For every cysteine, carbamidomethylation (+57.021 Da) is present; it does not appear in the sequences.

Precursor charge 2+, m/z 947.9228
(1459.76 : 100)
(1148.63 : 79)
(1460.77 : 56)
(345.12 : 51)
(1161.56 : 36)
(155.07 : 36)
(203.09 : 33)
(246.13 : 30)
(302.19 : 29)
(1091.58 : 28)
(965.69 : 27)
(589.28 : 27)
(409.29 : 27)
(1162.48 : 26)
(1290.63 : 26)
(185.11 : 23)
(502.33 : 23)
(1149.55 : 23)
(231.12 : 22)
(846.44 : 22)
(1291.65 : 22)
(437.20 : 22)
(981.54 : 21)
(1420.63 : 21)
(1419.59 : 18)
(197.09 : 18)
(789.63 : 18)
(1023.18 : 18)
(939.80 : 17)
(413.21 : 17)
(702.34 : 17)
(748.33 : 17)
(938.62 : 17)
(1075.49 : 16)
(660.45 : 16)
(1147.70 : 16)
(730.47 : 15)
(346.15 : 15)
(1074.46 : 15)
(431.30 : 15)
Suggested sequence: VMNMEESNNGSLSAEFK[Label:13C(6)15N(2)] (confidence 99%)
Mods: a heavy SILAC label on K17
Molecular formula: C71[13C]6H123N19[15N]2O30S2
Calculated mass: 1893.8328 Da
Precursor mass error: -0.9 ppm
Share of listed intensity explained: 41%
Bond coverage: 13 of 16
Protein: Signal transducer and activator of transcription 3 (STAT3, P40763)
Residues: 393-409
Stretches of unproven order: V1-M2, G10-S11
Labelled peaks: 155.07 -> y1 | 203.09 -> a2 | 231.12 -> b2 | 302.19 -> y2 | 345.12 -> b3 | 413.21 -> y3-H2O | 431.30 -> y3 | 502.33 -> y4 | 589.28 -> y5 | 702.34 -> y6 | 846.44 -> y8 | 1074.46 -> y10 | 1161.56 -> y11 | 1162.48 -> y11 isotope | 1290.63 -> y12 | 1291.65 -> y12 isotope | 1419.59 -> y13

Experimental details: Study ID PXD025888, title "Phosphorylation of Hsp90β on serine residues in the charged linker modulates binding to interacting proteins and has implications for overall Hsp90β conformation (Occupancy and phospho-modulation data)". The sample comes from Homo sapiens. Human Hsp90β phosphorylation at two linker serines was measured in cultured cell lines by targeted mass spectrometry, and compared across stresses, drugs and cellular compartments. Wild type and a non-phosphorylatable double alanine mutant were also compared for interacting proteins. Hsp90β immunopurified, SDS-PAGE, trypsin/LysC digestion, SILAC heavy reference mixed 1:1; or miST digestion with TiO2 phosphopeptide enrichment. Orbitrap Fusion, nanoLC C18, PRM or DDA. For these measurements the instrument was Orbitrap Fusion. The fragment scans are low resolution (about ±0.5 m/z).